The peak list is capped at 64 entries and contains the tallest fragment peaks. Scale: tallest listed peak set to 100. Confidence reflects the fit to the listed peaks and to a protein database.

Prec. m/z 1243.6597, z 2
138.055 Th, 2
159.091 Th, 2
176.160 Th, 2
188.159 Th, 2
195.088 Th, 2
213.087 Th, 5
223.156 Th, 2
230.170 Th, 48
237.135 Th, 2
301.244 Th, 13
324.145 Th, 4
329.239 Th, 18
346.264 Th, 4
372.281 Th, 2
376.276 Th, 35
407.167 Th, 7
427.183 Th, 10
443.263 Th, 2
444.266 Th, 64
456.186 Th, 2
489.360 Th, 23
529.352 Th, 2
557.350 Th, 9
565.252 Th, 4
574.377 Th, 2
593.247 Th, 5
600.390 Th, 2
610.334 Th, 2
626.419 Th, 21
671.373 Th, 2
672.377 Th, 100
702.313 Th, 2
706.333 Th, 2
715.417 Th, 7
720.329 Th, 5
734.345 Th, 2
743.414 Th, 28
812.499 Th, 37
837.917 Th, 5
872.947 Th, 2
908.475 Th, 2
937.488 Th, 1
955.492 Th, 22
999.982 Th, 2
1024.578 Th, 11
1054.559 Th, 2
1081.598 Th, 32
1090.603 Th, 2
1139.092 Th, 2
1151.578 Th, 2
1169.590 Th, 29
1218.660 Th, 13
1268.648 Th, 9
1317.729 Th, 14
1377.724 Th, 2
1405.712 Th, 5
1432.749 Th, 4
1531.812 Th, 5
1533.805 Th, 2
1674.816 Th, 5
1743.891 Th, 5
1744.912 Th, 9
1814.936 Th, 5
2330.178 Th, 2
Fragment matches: 376.276 is y1, 489.360 is y2, 626.419 is y3, 812.499 is y4, 1024.578 is y6, 1081.598 is y7, 1218.660 is y8, 1317.729 is y9, 1432.749 is y10, 1531.812 is y11, 1743.891 is y13, 1814.936 is y14, 329.239 is b1, 444.266 is b2, 557.350 is b3, 672.377 is b4, 743.414 is b5, 955.492 is b7, 1054.559 is b8, 1169.590 is b9, 1268.648 is b10, 1405.712 is b11, 1674.816 is b14, 837.917 is b14++, 937.488 is b7-H2O, 1151.578 is b9-H2O, 301.244 is a1, 529.352 is a3, 715.417 is a5, 1377.724 is a11, 195.088 is int(HG), 213.087 is int(PD), 237.135 is int(VH), 324.145 is int(WH), 407.167 is int(HGPD), 427.183 is int(PDVD), 456.186 is int(GPDW), 159.091 is immonium W, 230.170 is whole tag
Suggested sequence: [+229.1629]-VDIDAPDVDVHGPDWHLK[+229.1629] 99%
Monoisotopic mass: 2485.3007 Da | Share of listed intensity explained: 90% | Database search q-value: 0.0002 | From protein: Neuroblast differentiation-associated protein AHNAK (AHNAK, Q09666) | Measured neutral mass: 2485.305 Da | Residues the ladder does not order: P6-D7, P13-D14

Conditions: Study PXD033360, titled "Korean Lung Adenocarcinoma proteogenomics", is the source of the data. The sample under study is from Homo sapiens. The sample: material: lung tissue; clinical group: never-smoker lung adenocarcinoma without EGFR or ALK alteration; extract: tryptic peptides, high-pH reversed-phase fraction, global proteome; fraction: 4. Protein cleavage by trypsin. Run on Q Exactive, fragmented with HCD.